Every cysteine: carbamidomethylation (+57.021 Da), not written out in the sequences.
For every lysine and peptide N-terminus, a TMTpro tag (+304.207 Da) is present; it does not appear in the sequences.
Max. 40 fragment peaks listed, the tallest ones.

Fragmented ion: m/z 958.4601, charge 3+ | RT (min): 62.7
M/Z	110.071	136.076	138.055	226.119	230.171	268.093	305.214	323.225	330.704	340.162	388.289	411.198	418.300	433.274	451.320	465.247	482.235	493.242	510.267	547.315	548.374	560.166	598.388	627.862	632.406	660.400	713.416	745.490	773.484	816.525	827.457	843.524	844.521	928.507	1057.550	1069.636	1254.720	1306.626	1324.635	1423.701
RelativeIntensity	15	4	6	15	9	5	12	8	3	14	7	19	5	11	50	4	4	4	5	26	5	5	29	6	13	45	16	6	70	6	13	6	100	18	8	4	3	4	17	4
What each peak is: 226.12 -> int. PQ, 305.21 -> cleaved tag, 340.16 -> int. PQN, 411.20 -> int. APQN, 433.27 -> b1, 451.32 -> y1, 510.27 -> int. PQNAV, 547.32 -> b2, 598.39 -> y2, 632.41 -> a3, 660.40 -> b3, 713.42 -> y3, 745.49 -> a4, 773.48 -> b4, 816.53 -> a5, 827.46 -> y4, 844.52 -> b5, 928.51 -> y5, 1057.55 -> y6, 1069.64 -> b7, 1254.72 -> b9
Call: QNLLAPQNAVS[Phospho]S[Phospho]EETNDFK - 0.99
Modified residues: phosphorylation on S11 and phosphorylation on S12
Chemical formula: C105[13C]14H193N27[15N]4O46P2
Theoretical neutral mass: 2872.3542 Da
Error: +1.5 ppm
Intensity explained: 80%
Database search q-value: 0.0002
Protein match: Osteopontin (SPP1, P10451)
Position in protein: 52-70
Taxon: Homo sapiens
Measured neutral mass: 2872.358 Da
Residues whose order the peaks leave open: P6-Q7, N8-A9, V10-E13

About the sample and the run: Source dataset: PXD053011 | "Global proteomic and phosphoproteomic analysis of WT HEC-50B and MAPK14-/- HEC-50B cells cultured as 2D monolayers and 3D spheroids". The biological source of the sample is Homo sapiens. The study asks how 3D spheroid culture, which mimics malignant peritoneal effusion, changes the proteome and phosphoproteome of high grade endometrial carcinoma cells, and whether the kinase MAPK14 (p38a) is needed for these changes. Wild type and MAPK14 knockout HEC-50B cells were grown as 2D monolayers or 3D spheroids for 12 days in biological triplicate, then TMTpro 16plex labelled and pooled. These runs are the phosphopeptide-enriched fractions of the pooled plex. Experimental condition: strain: HEC-50B; material: cells; time: 12 days culture; extract: phosphopeptides (Fe-NTA enrichment); mixed conditions: wild type and MAPK14 knockout, 2D monolayer and 3D spheroid; fraction: 4. Cleaved with trypsin. Instrument used: Orbitrap Exploris 480. Fragmentation used: HCD.